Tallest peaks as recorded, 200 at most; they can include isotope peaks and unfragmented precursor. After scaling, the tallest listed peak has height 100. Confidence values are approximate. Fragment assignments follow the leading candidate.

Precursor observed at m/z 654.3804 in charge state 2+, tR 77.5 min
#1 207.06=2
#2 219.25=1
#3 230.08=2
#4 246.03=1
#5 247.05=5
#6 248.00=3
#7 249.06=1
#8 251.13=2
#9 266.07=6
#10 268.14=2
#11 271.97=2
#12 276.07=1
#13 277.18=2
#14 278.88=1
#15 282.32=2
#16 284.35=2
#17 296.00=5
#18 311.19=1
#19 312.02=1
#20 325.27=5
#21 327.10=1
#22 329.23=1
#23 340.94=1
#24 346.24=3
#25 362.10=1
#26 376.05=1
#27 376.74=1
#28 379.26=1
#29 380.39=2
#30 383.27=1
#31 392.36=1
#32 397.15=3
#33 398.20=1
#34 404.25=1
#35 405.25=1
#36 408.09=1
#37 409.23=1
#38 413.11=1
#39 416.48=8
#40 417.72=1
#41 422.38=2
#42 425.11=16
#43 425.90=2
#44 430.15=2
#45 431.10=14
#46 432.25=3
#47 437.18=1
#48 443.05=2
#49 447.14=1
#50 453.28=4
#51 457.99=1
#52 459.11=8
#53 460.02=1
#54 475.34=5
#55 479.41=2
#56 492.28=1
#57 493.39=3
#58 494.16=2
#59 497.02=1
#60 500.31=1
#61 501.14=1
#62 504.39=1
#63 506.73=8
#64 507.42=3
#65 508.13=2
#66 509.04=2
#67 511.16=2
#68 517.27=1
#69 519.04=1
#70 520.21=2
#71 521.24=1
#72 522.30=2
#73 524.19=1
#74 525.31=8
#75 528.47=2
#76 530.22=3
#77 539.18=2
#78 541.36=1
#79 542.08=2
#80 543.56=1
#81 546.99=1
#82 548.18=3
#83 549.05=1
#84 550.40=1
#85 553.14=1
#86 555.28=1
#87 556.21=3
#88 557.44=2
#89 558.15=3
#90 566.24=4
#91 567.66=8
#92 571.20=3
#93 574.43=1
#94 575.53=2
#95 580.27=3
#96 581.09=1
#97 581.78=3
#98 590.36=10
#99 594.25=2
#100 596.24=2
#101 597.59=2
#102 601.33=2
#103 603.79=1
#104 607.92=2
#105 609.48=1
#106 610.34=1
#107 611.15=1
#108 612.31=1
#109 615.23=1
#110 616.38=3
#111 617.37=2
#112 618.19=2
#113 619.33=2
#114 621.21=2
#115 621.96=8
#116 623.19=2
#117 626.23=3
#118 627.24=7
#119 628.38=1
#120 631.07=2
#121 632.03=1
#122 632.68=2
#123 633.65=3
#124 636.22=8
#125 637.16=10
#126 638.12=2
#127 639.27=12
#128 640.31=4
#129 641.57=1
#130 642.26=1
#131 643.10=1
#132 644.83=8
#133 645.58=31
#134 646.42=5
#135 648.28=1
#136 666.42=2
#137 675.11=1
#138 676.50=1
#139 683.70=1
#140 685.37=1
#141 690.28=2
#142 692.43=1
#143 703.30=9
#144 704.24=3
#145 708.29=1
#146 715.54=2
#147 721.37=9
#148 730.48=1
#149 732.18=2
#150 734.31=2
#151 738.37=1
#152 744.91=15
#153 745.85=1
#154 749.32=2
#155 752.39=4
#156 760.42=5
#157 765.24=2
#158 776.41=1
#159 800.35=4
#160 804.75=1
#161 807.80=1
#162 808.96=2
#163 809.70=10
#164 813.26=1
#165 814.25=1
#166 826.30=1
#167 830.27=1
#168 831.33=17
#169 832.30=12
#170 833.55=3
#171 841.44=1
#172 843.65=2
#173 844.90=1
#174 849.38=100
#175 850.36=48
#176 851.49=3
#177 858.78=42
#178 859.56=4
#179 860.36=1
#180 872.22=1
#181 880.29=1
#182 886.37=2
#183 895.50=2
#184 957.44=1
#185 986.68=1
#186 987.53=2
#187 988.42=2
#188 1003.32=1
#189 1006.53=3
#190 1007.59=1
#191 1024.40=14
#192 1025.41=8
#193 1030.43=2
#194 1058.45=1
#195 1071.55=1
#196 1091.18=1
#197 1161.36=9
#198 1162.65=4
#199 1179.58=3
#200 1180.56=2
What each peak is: 397.15: y(3) +LHK; 525.31: y(4) +K; 639.27: y(5) +N; 752.39: y(6) +I; 849.38: y(7) +P; 425.11: y(7)(2+); 506.73: y(8)(2+) +Y; 296.00: b(3) +(-17.03)-QLA; 459.11: b(4) +Y; 556.21: b(5) +P; 1024.40: b(9); 266.07: y(2)-H2O; 734.31: y(6)-H2O; 1179.58: y(10)-NH3; 1006.53: b(9)-H2O; 431.10: a(4); 645.58: p-H2O(2+); 398.20: y(3) isotope; 460.02: b(4) isotope; 640.31: y(5) isotope; 850.36: y(7) isotope; 1007.59: b(9)-H2O isotope; 1025.41: b(9) isotope; 1180.56: y(10)-NH3 isotope
Best match: (-17.03)-QLAYPINKLHK
Est. probability: 0.99
Modified residues: cyclisation to pyroglutamate on the N-terminus; Formula: C62H98N16O15; Calculated monoisotopic mass: 1306.7398 Da; Precursor mass error: +5.0 ppm; Bonds covered: 7 of 10; From protein: Small ribosomal subunit protein bS6 (rpsF, P0A4D1); Residues: 46-56

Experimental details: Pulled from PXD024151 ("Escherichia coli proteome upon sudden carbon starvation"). The biological material was derived from Escherichia coli. Sample conditions: material: cells. The protease here was trypsin. The mass spectrometer used was LTQ Orbitrap Elite, with CID as the fragmentation method. Fragment tolerance: 0.5 m/z.